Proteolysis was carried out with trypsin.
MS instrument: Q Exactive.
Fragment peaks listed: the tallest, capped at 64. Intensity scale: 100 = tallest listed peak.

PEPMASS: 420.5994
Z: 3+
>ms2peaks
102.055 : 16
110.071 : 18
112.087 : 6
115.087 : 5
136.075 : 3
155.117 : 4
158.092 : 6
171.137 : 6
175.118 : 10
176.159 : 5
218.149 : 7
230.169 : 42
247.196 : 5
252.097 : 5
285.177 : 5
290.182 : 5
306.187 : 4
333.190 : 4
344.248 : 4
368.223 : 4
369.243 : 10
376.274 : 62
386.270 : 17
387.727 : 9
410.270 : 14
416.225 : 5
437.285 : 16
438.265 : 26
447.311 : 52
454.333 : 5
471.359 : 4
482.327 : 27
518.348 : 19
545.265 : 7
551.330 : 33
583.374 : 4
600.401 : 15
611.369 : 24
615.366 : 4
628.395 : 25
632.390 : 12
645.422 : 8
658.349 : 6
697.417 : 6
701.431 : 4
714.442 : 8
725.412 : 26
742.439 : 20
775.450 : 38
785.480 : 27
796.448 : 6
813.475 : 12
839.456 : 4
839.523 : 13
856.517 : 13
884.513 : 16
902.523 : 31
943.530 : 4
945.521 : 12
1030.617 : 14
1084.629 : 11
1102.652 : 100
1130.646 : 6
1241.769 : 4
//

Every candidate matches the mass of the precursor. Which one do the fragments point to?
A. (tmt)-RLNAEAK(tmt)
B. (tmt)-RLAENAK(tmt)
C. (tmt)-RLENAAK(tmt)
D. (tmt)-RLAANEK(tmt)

Answer: C
Matched b and y ions by option: 5 for A, 5 for B, 9 for C and 3 for D.

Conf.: 99%
Peak labels:
| m/z | ion |
|---|---|
| 102.055 | Imm-E |
| 112.087 | Imm-R-NH3 |
| 230.169 | intact tag |
| 306.187 | b3-NH3^2 |
| 376.274 | y1 |
| 386.270 | b1 |
| 447.311 | y2 |
| 471.359 | a2 |
| 482.327 | b2-NH3 |
| 518.348 | y3 |
| 600.401 | a3 |
| 611.369 | b3-NH3 |
| 615.366 | y4-NH3 |
| 628.395 | b3 |
| 632.390 | y4 |
| 714.442 | a4 |
| 725.412 | b4-NH3 |
| 742.439 | b4 |
| 785.480 | a5 |
| 796.448 | b5-NH3 |
| 813.475 | b5 |
| 856.517 | a6 |
| 884.513 | b6 |